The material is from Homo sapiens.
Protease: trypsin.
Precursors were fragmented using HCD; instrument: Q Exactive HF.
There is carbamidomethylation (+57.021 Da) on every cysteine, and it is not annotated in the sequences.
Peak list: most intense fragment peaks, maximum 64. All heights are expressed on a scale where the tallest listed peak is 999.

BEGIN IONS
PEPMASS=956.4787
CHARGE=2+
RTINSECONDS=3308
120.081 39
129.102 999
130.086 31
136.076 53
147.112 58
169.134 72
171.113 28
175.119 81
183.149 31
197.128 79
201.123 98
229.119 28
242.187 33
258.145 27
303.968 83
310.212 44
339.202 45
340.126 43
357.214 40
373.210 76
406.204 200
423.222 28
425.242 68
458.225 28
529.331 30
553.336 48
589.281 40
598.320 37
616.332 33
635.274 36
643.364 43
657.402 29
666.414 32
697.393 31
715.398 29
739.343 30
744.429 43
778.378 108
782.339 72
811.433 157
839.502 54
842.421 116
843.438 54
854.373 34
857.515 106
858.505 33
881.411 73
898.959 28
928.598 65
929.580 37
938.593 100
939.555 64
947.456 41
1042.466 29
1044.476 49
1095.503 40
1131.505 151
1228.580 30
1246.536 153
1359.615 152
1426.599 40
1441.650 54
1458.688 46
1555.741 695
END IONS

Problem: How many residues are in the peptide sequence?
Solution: A total of 17 residues.

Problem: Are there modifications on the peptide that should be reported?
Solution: No, none to report.

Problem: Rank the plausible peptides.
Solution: DLKPVLDSYVFNDGSSR
How sure: secure

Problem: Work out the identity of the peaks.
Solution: 120.081 = imm(F), 136.076 = imm(Y), 169.134 = PV-CO internal, 175.119 = y1, 197.128 = PV internal, 201.123 = a2, 229.119 = b2, 242.187 = LK internal, 310.212 = PVL internal, 339.202 = b3-H2O, 357.214 = b3, 406.204 = y4, 425.242 = PVLD internal, 553.336 = b5, 635.274 = y6, 666.414 = b6, 778.378 = y14++, 782.339 = y7, 842.421 = y15++, 881.411 = y8, 898.959 = y16++, 1044.476 = y9, 1131.505 = y10, 1246.536 = y11, 1359.615 = y12, 1441.650 = y13-NH3, 1458.688 = y13, 1555.741 = y14

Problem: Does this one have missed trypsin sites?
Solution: Missed sites: 0.

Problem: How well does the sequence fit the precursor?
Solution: The theoretical m/z is 956.4760, which gives an error of +2.8 ppm.

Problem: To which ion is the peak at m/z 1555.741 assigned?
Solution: The ion at m/z 1555.741 is y14, corresponding to the last 14 residues (PVLDSYVFNDGSSR), charge 1+.